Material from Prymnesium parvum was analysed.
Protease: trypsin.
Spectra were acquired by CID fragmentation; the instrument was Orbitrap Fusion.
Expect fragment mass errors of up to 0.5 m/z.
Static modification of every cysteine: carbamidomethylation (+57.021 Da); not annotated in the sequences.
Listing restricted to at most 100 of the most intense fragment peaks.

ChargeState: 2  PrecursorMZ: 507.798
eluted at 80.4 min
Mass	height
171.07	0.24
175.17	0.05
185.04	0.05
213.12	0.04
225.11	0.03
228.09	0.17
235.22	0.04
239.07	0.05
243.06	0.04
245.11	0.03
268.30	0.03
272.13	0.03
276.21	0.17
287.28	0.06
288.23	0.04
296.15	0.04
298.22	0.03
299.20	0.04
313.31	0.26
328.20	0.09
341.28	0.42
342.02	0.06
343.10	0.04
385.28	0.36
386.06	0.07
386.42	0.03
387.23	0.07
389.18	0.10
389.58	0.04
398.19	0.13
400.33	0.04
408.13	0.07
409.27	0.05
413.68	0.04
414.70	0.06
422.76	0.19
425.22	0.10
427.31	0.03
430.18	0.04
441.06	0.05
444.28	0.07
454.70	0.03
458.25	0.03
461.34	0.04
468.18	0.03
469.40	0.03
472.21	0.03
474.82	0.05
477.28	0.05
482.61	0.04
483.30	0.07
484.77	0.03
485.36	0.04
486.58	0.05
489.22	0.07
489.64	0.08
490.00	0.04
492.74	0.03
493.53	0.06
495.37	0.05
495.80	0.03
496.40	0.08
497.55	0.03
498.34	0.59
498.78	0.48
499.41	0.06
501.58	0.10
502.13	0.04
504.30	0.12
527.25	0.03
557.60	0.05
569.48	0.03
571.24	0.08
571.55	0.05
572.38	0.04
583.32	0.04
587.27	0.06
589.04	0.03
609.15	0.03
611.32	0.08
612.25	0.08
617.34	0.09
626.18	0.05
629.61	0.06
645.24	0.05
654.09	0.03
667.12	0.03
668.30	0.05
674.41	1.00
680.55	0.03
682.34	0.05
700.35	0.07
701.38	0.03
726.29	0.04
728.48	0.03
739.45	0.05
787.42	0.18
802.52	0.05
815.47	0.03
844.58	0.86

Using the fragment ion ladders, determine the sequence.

At charge 2+, a precursor m/z of 507.798 gives a neutral mass of 1013.581 Da.

With water plus a proton (19.018) as the starting point, the y ladder from the C-terminus reads:
y1 175.17: +156.15 = R
y2 276.21: +101.04 = T
y3 389.18: +112.97 = L/I
y4 504.30: +115.12 = D
y5 617.34: +113.04 = L/I
y6 674.41: +57.07 = G
y7 787.42: +113.01 = L/I
y8 844.58: +57.16 = G
Remainder from the last y ion to MH+: 170.01 = a gap that could be A + V, or G + L/I

b-ion series, N-terminus onward, starting at 1.007 (a proton):
b2 171.07: +170.06 = a gap that could be A + V, or G + L/I
b3 228.09: +57.02 = G
b4 341.28: +113.19 = L/I
b5 398.19: +56.91 = G
b? 739.45: +341.26 = an unread stretch
Whole peptide (MH+, less water) minus the last b ion: 257.13 = a gap that could be A + W, or C(+57.02) + P, or E + K/Q, or R + T

Putting the steps together: [170.06 Da]GLGLDLTR. This is not a full sequence. Each L may be isoleucine.

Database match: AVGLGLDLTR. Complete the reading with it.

AV accounts for the 170.06 gap (calc. 170.106).
Whole peptide: calculated 1013.587 Da, measured 1013.581.

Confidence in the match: confident
Explained peaks: 175.17 y1, 276.21 y2, 389.18 y3, 504.30 y4, 617.34 y5, 674.41 y6, 787.42 y7, 844.58 y8, 422.76 y8(2+), 171.07 b2, 228.09 b3, 341.28 b4, 398.19 b5, 739.45 b8, 385.28 y7-H2O(2+), 313.31 a4, 498.34 prec-H2O(2+)